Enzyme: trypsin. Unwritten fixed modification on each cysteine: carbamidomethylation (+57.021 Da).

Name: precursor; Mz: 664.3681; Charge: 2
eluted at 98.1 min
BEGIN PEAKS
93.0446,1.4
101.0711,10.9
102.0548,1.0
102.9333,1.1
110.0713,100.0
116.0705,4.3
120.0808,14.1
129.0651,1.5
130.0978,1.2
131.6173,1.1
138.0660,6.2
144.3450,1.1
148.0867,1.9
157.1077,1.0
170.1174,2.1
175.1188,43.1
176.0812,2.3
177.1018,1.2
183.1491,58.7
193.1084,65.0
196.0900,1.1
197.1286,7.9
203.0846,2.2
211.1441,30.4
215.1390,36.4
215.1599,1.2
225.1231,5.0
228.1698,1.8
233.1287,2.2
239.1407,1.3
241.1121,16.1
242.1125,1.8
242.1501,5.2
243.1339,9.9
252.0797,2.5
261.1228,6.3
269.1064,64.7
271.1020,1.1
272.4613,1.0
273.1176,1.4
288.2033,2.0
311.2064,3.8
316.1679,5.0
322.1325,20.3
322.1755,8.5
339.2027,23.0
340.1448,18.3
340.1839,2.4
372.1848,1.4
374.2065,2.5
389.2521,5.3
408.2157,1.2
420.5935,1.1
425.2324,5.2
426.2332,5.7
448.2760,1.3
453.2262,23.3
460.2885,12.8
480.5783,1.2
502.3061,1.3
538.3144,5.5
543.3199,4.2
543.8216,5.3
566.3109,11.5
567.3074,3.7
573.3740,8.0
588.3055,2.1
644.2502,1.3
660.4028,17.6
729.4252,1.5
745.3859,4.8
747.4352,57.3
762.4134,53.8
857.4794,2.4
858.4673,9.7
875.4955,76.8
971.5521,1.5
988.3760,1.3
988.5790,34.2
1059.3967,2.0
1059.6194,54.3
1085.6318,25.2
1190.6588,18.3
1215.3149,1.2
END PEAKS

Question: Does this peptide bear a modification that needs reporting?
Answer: No, none.

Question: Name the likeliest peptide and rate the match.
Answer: HMALIPYIVDR
Est. probability: 0.90
Lower-ranked matches: nothing close

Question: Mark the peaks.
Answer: Imm-H (110.0713) | y1-H2O (157.1077) | y1 (175.1188) | internal-IP-CO (183.1491) | internal-MA (203.0846) | internal-IP (211.1441) | internal-PY-CO (233.1287) | a2 (241.1121) | internal-PY (261.1228) | b2 (269.1064) | y2-NH3 (273.1176) | internal-MAL (316.1679) | b3-H2O (322.1325) | b3 (340.1448) | y3-NH3 (372.1848) | internal-IPY (374.2065) | a4 (425.2324) | b4 (453.2262) | a5 (538.3144) | b5 (566.3109) | internal-PYIVD (588.3055) | y6-NH3 (745.3859) | y6 (762.4134) | y7-H2O (857.4794) | y7-NH3 (858.4673) | y7 (875.4955) | y8-NH3 (971.5521) | y8 (988.5790) | y9 (1059.6194) | y10 (1190.6588)

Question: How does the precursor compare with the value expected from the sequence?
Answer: Calculated m/z: 664.3632; error: +7.4 ppm.